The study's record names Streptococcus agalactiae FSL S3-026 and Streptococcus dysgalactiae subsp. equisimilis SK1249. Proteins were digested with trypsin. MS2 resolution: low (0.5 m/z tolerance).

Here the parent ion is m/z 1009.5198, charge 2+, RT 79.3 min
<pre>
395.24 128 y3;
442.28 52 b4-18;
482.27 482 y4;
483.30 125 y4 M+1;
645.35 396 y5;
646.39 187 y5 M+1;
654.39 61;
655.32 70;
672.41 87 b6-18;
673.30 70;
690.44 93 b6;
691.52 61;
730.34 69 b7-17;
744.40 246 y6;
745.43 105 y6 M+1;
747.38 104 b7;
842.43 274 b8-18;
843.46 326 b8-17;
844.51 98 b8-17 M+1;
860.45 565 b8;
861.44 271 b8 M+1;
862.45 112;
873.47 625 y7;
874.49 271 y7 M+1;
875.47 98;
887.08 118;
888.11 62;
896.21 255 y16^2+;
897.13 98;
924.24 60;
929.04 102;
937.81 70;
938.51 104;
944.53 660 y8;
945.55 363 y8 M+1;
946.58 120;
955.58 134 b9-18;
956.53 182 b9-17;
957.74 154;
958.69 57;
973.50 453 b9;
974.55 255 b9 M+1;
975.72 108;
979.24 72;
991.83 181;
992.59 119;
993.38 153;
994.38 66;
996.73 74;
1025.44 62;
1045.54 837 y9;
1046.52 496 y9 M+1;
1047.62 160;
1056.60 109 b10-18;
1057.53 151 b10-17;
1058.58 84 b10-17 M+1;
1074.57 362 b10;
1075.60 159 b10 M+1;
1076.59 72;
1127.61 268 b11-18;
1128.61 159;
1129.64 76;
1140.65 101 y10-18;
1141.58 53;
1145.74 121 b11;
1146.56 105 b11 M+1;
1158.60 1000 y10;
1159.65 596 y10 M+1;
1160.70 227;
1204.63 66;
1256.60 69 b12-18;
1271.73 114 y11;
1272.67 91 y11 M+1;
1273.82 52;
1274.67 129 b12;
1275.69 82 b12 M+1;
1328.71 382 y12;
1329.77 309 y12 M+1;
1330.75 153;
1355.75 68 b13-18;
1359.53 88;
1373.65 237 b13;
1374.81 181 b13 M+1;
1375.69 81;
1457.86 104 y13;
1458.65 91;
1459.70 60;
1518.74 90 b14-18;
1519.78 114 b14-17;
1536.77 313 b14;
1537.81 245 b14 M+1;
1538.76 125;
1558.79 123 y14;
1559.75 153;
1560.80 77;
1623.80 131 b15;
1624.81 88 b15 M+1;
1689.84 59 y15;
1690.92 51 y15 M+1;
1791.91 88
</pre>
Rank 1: NITMTEGILTAEVYSFTK (prob. 0.90)
Elemental formula: C90H144N20O30S
Monoisotopic mass: 2017.0078 Da
Mass error: +8.5 ppm
Intensity explained: 78%
Backbone bonds with an ion: 14 of 17
Measured neutral mass: 2017.025 Da
Residues whose order the peaks leave open: N1-I2, F16-K18